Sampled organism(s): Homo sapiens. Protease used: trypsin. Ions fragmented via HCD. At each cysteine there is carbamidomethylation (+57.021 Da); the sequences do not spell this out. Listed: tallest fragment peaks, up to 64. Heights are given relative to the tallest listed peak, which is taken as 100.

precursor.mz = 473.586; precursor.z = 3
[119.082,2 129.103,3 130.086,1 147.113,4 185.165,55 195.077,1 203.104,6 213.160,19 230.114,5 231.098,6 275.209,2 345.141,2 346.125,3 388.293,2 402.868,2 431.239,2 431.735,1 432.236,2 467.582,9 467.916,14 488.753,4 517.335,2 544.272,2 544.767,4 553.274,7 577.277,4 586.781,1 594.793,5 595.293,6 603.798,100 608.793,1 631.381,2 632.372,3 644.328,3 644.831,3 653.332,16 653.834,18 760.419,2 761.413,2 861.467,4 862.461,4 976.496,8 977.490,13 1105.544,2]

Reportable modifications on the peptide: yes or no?
Yes, it is modified: deamidation on Q4.

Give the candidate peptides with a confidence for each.
  LVTQ[+0.9840]DTENELKK	99%

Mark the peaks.
mz,ion
129.10,y1-H2O
130.09,y1-NH3
147.11,y1
185.17,a2
203.10,int(TQ[+0.9840]-CO)
213.16,b2
231.10,int(TQ[+0.9840])
275.21,y2
345.14,int(TEN)
346.13,int(TQ[+0.9840]D)
388.29,y3
402.87,y10³⁺
431.24,y7²⁺
467.58,prec-H2O³⁺
467.92,prec-H2O³⁺ iso1
488.75,y8²⁺
517.34,y4
544.27,y9-H2O²⁺
553.27,y9²⁺
594.79,y10-H2O²⁺
595.29,y10-H2O²⁺ iso1
603.80,y10²⁺
631.38,y5
644.33,y11-H2O²⁺
644.83,y11-H2O²⁺ iso1
653.33,y11²⁺
653.83,y11²⁺ iso1
760.42,y6
861.47,y7
976.50,y8
1105.54,y9